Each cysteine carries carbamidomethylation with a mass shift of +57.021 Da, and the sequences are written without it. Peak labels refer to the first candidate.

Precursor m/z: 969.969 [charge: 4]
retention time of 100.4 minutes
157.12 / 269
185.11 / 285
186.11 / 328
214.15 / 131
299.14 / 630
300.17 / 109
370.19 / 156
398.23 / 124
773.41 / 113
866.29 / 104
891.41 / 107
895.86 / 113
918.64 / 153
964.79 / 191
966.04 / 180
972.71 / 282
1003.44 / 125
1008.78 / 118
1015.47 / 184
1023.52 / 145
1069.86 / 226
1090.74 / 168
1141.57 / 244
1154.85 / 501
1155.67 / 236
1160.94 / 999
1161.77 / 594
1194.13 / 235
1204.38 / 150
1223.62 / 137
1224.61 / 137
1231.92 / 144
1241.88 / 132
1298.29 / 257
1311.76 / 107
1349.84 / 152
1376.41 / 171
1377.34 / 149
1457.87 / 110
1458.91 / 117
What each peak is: y6 at 773.41; y8 +SY at 1023.52; y10 +AE at 1223.62; y17²⁺ at 1003.44; y21²⁺ at 1241.88; y22²⁺ +L at 1298.29; y24²⁺ +GV at 1376.41; y25²⁺ +Y at 1457.87; y26³⁺ +E at 1015.47; y27³⁺ +Y at 1069.86; y29³⁺ +TD at 1141.57; y30³⁺ +G at 1160.94; y32³⁺ +NV at 1231.92; b2 +AI at 185.11; b3 +N at 299.14; b4 +V at 398.23; y30-H2O³⁺ at 1154.85; a4 at 370.19; a2 or y1-H2O at 157.12
Rank 1: AINVGTDYEYGVLNIHLTAYDMSLAESYAQYVHR
How sure: very likely
Other possibilities: nothing close
PTMs: none
Elemental formula: C174H258N44O55S
Monoisotopic mass: 3875.8465 Da
Bond coverage: 14 of 33
Protein match: Large ribosomal subunit protein mL48 (Mrpl48, Q8JZS9)
Location: 78-111
Taxon: Mus musculus
Neutral mass: 3875.847 Da
Residues whose order the peaks leave open: A1-I2, T6-D7, G11-V12, N14-L17, T18-L24, A25-E26, S27-Y28, A29-R34

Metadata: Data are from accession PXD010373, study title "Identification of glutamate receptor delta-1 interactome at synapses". Sample species: Mus musculus. Sample conditions: strain: Swiss; material: brain synaptic membrane fraction; time: postnatal day 15; extract: immunoprecipitation, on-bead tryptic digest. The proteins underwent trypsin digestion. The instrument was Orbitrap Fusion Lumos, and the fragmentation method was HCD. Expect fragment mass errors of up to 0.5 m/z.